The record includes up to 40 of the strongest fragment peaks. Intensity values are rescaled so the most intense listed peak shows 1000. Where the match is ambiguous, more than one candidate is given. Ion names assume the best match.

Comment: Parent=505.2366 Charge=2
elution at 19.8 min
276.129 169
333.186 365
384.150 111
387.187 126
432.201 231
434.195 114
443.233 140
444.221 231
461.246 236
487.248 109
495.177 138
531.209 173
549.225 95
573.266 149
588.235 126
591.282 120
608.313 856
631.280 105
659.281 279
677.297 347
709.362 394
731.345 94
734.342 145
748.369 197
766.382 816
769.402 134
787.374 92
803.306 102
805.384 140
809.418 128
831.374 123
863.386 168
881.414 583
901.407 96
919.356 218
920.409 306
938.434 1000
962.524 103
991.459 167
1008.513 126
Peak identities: internal-FQ (276.129) | y2 (333.186) | b5-H2O (384.150) | y7-H2O^2+ (432.201) | internal-GTFQ (434.195) | y3-H2O (443.233) | y3-NH3 (444.221) | y3 (461.246) | b6-H2O (531.209) | b6 (549.225) | y4-NH3 (591.282) | y4 (608.313) | b7-H2O (659.281) | b7 (677.297) | y5 (709.362) | y6-H2O (748.369) | y6 (766.382) | b8-H2O (787.374) | b8 (805.384) | y7-H2O (863.386) | y7 (881.414) | y8-H2O (920.409) | y8 (938.434)
Best candidate: AGDGTFQKW
Conf.: 99%
Lower-ranked matches: none in contention
PTMs: none
Elemental formula: C46H64N12O14
Error: -7.8 ppm
Cleavages seen: 8 of 8
Order not fixed by the main ion series: none

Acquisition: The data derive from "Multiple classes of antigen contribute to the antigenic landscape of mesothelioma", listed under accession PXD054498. Material from Homo sapiens was analysed. Sample conditions: material: pleural effusion cells; clinical group: epithelioid malignant pleural mesothelioma; extract: HLA class I peptides (W6/32 immunoprecipitation). Undigested sample; no protease applied. The instrument in this experiment was Bruker Daltonics timsTOF series.